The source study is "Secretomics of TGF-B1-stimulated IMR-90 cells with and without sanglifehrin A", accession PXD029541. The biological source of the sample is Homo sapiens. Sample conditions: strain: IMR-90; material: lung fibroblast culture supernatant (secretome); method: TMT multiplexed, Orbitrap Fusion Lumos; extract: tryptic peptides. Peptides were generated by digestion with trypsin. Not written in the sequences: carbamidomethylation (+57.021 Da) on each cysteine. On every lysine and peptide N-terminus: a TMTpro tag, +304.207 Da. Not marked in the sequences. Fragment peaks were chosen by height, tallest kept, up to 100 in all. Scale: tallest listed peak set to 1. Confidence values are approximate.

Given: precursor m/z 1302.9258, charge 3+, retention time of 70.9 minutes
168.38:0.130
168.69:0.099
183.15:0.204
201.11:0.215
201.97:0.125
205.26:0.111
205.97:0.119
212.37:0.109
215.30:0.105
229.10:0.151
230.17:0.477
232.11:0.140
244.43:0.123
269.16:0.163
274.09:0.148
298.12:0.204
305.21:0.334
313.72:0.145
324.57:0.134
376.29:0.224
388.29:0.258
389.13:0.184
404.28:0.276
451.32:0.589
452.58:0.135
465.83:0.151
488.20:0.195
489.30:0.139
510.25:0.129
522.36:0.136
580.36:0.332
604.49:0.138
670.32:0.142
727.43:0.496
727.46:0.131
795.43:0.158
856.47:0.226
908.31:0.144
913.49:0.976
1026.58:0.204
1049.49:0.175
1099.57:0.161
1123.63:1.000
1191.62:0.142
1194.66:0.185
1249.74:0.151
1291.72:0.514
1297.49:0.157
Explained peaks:
| m/z | ion |
|---|---|
| 451.32 | y1 |
| 580.36 | y2 |
| 727.43 | y3 |
| 856.47 | y4 |
| 913.49 | y5 |
| 1026.58 | y6 |
| 1123.63 | y7 |
| 1194.66 | y8 |
| 1291.72 | y9 |
| 201.11 | internal PM-CO |
| 229.10 | internal PM |
| 389.13 | internal PMC |
| 488.20 | internal PMCV |
| 305.21 | cleaved tag |
Sequence: CELDENNTPMCVCQDPTSCPAPIGEFEK
Confidence in the match: high, 90%
PTMs: only the fixed ones
Elemental formula: C150[13C]14H258N38[15N]4O57S5
Mass error: +0.5 ppm
Explained intensity: 51%
Bonds covered: 9 of 27
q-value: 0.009
Source protein: SPARC (SPARC, P09486)
Protein positions: 83-110
Species: Homo sapiens
Precursor neutral mass: 3905.756 Da
Termini: one end was not made by the enzyme
Residues whose order the peaks leave open: C1-C19